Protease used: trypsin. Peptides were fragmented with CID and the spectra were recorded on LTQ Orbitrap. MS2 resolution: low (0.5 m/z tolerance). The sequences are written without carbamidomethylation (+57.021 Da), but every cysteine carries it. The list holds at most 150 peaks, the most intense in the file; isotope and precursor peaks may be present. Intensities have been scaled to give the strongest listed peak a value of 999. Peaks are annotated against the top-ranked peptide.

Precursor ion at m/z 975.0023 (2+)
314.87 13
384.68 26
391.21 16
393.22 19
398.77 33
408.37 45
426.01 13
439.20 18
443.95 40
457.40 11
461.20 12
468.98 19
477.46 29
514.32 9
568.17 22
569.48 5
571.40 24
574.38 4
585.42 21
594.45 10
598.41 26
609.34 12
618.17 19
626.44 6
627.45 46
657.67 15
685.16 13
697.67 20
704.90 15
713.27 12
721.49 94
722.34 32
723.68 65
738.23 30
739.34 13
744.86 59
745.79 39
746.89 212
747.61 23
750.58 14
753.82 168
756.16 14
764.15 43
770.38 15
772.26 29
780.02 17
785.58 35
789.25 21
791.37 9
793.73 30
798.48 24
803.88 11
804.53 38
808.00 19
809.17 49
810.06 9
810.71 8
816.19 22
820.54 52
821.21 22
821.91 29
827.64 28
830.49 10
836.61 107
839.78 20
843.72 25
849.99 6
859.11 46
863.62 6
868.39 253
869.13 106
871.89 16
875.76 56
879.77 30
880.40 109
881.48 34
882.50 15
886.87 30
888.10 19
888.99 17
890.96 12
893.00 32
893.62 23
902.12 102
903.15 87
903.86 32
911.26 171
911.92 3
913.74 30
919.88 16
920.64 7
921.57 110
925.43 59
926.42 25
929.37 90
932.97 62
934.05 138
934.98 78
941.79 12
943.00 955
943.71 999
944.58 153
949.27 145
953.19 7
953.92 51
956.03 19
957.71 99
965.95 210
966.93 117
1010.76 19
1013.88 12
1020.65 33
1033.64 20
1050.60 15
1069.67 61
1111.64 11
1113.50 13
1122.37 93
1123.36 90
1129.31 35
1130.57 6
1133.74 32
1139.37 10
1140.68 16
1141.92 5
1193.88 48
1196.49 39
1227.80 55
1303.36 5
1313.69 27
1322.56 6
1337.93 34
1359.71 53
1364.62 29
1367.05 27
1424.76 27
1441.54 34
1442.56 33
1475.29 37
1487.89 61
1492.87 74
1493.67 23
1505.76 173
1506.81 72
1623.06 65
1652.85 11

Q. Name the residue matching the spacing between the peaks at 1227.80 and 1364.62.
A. Gap 136.82: histidine (H), residue mass 137.06.

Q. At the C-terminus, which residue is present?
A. Lysine, symbol K.

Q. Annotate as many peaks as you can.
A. y4 = 585.42 | y7 = 880.40 | y9 = 1122.37 | y13 = 1505.76 | y13^2+ = 753.82 | y16^2+ = 868.39 | b9 = 827.64 | b11 = 1069.67 | b13 = 1227.80 | b14 = 1364.62 | b15 = 1492.87 | b15^2+ = 746.89 | b17^2+ = 902.12 | y4-NH3 = 568.17 | parent-H2O^2+ = 965.95 | y7 13C = 881.48 | b15 13C = 1493.67 | y13 13C = 1506.81

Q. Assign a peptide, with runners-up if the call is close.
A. TLGATPSKAEIASHQM[+15.9949]YK (firm)

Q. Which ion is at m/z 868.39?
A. That peak, m/z 868.39, is y16^2+: the last 16 residues (GATPSKAEIASHQMYK), charge 2+.

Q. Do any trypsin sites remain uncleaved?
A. The enzyme failed to cut after K8, giving a count of 1.